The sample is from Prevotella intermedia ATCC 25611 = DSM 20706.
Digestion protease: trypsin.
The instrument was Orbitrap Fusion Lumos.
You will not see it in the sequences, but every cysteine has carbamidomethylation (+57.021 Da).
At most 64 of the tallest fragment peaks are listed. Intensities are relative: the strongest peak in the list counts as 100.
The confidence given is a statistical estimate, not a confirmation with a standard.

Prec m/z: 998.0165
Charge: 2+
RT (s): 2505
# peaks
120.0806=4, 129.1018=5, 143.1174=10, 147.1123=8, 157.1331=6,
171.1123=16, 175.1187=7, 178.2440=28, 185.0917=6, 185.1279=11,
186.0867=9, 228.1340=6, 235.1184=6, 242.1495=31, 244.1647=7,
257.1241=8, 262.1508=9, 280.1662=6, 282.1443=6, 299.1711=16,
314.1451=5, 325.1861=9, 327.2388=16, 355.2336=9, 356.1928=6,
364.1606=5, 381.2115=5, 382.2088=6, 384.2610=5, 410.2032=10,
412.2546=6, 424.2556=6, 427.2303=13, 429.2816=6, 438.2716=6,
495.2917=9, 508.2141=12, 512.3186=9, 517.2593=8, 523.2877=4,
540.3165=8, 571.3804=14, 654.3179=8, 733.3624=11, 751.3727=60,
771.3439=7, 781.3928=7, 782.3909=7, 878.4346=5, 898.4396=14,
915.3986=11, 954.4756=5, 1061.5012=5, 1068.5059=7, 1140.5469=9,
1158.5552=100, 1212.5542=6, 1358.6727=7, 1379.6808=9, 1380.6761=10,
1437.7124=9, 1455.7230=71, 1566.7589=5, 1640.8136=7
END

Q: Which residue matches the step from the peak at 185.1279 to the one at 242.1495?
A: gap=57.0216; residue=glycine (G); residue mass=57.0215

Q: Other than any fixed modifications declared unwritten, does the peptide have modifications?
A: Negative.

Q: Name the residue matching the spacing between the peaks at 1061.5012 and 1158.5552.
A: The difference is 97.0540, which corresponds to proline (P), residue mass 97.0528.

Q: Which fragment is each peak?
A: 147.1123 [y1 +K]; 244.1647 [y2 +P]; 517.2593 [y5 +EGS]; 654.3179 [y6 +H]; 751.3727 [y7 +P]; 898.4396 [y8 +F]; 1061.5012 [y9 +Y]; 1158.5552 [y10 +P]; 1358.6727 [y12 +SI]; 1455.7230 [y13 +P]; 1640.8136 [y15 +GQ]; 185.1279 [b2 +AI]; 242.1495 [b3 +G]; 355.2336 [b4 +I]; 412.2546 [b5 +G]; 540.3165 [b6 +Q]; 129.1018 [y1-H2O]; 733.3624 [y7-H2O]; 1140.5469 [y10-H2O]; 1437.7124 [y13-H2O]; 1566.7589 [y14-NH3]; 523.2877 [b6-NH3]; 157.1331 [a2]; 327.2388 [a4]; 384.2610 [a5]; 512.3186 [a6]; 143.1174 [int IG-CO]; 171.1123 [int IG]; 185.0917 [int PS]; 186.0867 [int GQ]; 228.1340 [int GIG]; 235.1184 [int PH]; 299.1711 [int IGQ]; 356.1928 [int GIGQ]; 364.1606 [int PHE]; 508.2141 [int PHEGS]; 771.3439 [int PYFPHE]; 120.0806 [F immonium]

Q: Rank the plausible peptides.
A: AIGIGQPSIPYFPHEGSPK, 0.99

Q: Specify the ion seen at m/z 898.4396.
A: The ion y8 accounts for m/z 898.4396: the last 8 residues (FPHEGSPK), charge 1+.

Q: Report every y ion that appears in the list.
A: y1, y2, y5, y6, y7, y8, y9, y10, y12, y13 and y15.